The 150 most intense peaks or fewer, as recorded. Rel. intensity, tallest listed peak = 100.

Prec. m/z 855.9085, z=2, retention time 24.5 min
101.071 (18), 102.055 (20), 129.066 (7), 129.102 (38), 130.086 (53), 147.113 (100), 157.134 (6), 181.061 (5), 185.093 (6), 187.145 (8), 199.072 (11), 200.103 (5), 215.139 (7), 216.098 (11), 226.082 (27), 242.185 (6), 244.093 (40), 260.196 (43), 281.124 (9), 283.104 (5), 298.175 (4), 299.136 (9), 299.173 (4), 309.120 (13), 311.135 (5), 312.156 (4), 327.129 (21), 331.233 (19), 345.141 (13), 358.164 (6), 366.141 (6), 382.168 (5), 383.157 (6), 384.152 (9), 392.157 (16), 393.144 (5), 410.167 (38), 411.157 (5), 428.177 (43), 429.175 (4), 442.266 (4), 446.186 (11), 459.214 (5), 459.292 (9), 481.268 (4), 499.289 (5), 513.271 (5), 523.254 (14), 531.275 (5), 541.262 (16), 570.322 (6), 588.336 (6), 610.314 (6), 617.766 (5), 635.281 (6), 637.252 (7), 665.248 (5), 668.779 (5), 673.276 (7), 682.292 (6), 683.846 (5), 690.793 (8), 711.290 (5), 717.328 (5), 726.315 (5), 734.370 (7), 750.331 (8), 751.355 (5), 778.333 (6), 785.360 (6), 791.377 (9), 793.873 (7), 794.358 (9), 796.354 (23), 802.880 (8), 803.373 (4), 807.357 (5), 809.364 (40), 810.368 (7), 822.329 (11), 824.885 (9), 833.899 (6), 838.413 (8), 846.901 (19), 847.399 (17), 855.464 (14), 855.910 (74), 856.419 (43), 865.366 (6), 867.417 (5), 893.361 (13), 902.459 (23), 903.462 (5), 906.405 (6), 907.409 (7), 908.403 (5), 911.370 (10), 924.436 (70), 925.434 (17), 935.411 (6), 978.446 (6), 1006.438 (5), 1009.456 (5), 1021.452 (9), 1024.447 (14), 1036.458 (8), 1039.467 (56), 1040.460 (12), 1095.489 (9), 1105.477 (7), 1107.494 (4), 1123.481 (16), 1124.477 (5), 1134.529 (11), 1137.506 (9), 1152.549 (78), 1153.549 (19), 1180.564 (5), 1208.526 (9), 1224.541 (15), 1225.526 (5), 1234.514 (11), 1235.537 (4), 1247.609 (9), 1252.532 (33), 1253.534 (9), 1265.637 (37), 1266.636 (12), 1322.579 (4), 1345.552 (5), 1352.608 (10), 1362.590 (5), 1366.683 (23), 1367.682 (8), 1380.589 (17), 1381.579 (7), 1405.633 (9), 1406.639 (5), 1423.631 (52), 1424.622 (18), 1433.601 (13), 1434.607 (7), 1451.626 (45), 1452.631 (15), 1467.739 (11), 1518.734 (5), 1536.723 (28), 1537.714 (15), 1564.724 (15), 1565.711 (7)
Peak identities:
147.113  y1 +K
260.196  y2 +I
331.233  y3 +A
459.292  y4 +Q
588.336  y5 +E
902.459  y9
1039.467  y10 +D[Cation:Na]
1152.549  y11 +I
1265.637  y12 +I
1366.683  y13 +T
683.846  y13++
1467.739  y14 +T
734.370  y14++
244.093  b2 +EN
345.141  b3 +T
446.186  b4 +T
809.364  b7 +IID[Cation:Na]
1123.481  b11
1252.532  b12 +E
1380.589  b13 +Q
1451.626  b14 +A
1564.724  b15 +I
129.102  y1-H2O
130.086  y1-NH3
242.185  y2-H2O
442.266  y4-NH3
570.322  y5-H2O
1021.452  y10-H2O
1134.529  y11-H2O
226.082  b2-H2O
327.129  b3-H2O
428.177  b4-H2O
541.262  b5-H2O
1105.477  b11-H2O
1234.514  b12-H2O
1362.590  b13-H2O
1433.601  b14-H2O
102.055  a1
216.098  a2
1095.489  a11
1224.541  a12
1423.631  a14
1536.723  a15
846.901  precursor-H2O++
855.910  precursor++
129.066  internal GA
187.145  internal TI-CO
200.103  internal QA
215.139  internal TI
101.071  immonium Q
810.368  b7 13C
847.399  precursor-H2O++ 13C
856.419  precursor++ 13C
903.462  y9 13C
1124.477  b11 13C
1153.549  y11 13C
1253.534  b12 13C
1266.636  y12 13C
1367.682  y13 13C
1424.622  a14 13C
1434.607  b14-H2O 13C
1452.631  b14 13C
1537.714  a15 13C
Best candidate: ENTTIIDGAGEEQAIK and a sodium ion in place of a proton (+21.982 Da), position not fixed by the fragments (fairly confident)

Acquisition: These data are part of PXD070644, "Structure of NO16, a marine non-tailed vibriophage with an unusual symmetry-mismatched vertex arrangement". Species in the dataset: Vibrio anguillarum and Elsinorevirus NO16. Sample conditions: material: SDS-PAGE gel band (60 kDa) of purified phage preparation; extract: in-gel trypsin digestion. Digestion protease: trypsin. Note that the data were acquired on Orbitrap Exploris 240 with HCD fragmentation.